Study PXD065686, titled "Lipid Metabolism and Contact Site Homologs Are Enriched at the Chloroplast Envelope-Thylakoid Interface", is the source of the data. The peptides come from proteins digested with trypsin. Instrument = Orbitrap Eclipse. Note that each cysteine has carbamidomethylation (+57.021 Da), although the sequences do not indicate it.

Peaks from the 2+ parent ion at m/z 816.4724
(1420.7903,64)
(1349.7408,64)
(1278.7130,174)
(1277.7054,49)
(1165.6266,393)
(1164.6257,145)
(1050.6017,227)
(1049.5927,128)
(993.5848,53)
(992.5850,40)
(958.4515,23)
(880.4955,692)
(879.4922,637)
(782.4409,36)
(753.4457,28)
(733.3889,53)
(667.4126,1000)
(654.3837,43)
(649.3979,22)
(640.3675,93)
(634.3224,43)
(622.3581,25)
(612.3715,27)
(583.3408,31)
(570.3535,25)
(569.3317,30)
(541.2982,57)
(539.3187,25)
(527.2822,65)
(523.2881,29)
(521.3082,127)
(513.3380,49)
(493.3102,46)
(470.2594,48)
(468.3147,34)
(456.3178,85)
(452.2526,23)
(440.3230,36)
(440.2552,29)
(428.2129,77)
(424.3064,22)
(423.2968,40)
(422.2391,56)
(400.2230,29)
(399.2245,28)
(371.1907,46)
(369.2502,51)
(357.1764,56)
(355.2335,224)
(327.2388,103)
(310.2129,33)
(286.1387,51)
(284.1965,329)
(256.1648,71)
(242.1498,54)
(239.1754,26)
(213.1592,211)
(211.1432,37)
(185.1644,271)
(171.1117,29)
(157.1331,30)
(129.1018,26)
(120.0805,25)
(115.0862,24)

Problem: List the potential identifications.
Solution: LVAAIDGLPDPGGPLVK (99%)

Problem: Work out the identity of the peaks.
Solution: [(129.1018, "y(1)-H2O"), (171.1117, "int(VA)"), (185.1644, "a(2)"), (211.1432, "int(LP)"), (213.1592, "b(2)"), (242.1498, "int(VAA)"), (256.1648, "int(AAI)"), (284.1965, "b(3)"), (286.1387, "int(IDG)"), (310.2129, "int(PLV)"), (327.2388, "a(4)"), (355.2335, "b(4)"), (357.1764, "int(AIDG)"), (371.1907, "int(AAID)"), (399.2245, "int(IDGL)"), (422.2391, "int(PGGPL)"), (440.2552, "y(9)++"), (440.3230, "a(5)"), (456.3178, "y(4)"), (468.3147, "b(5)"), (513.3380, "y(5)"), (521.3082, "int(PGGPLV)"), (570.3535, "y(6)"), (583.3408, "b(6)"), (612.3715, "a(7)"), (622.3581, "b(7)-H2O"), (640.3675, "b(7)"), (667.4126, "y(7)"), (753.4457, "b(8)"), (782.4409, "y(8)"), (879.4922, "y(9)"), (880.4955, "y(9) M+1"), (992.5850, "y(10)"), (1049.5927, "y(11)"), (1164.6257, "y(12)"), (1277.7054, "y(13)")]

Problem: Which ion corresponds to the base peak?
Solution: The m/z 667.4126 peak is y(7), meaning the last 7 residues (PGGPLVK), charge 1+.

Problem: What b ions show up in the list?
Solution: b2, b3, b4, b5, b6, b7 and b8.

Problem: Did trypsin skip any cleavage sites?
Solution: Missed cleavages: none.

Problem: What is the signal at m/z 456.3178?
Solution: m/z 456.3178 is due to y(4), that is, the last 4 residues (PLVK), charge 1+.